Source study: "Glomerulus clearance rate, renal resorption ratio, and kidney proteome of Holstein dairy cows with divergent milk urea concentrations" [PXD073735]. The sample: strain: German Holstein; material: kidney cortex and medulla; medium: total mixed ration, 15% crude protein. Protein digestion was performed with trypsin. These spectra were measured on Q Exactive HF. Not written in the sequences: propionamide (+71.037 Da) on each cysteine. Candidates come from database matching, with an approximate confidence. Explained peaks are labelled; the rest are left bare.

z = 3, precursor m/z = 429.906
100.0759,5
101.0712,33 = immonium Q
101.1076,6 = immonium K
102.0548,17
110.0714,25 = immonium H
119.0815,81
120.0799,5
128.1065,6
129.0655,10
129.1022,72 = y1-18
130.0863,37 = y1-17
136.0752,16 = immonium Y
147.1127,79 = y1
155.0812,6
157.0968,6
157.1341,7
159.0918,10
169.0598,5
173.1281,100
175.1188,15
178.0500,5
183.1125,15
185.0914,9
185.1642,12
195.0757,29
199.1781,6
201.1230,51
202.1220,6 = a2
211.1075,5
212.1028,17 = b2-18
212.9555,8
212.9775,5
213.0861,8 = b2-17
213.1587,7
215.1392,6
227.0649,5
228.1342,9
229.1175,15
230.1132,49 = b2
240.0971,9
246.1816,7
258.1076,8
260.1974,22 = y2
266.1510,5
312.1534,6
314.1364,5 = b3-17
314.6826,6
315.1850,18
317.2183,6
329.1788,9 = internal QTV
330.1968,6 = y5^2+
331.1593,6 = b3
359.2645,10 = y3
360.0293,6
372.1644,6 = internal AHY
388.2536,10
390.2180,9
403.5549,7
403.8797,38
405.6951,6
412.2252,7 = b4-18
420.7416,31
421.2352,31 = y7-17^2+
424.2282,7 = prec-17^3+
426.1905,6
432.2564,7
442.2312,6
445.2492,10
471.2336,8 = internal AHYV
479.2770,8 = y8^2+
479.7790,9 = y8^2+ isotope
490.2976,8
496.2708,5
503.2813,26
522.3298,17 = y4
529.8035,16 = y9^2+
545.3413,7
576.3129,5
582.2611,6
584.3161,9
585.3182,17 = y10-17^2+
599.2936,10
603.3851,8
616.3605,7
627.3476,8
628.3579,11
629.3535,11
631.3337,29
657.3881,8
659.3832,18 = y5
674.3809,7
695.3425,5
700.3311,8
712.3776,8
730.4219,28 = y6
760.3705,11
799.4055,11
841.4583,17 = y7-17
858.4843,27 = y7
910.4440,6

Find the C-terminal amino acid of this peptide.
Lysine (K).

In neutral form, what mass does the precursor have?
1286.696 Da, from (m/z − 1.00728) × 3.

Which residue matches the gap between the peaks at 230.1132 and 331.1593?
The difference is 101.0461, which corresponds to threonine (T), residue mass 101.0477.

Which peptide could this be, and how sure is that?
TQTVQAHYVLK
Probability: 99%

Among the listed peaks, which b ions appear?
b2 and b3.

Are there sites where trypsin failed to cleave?
Missed cleavages: none.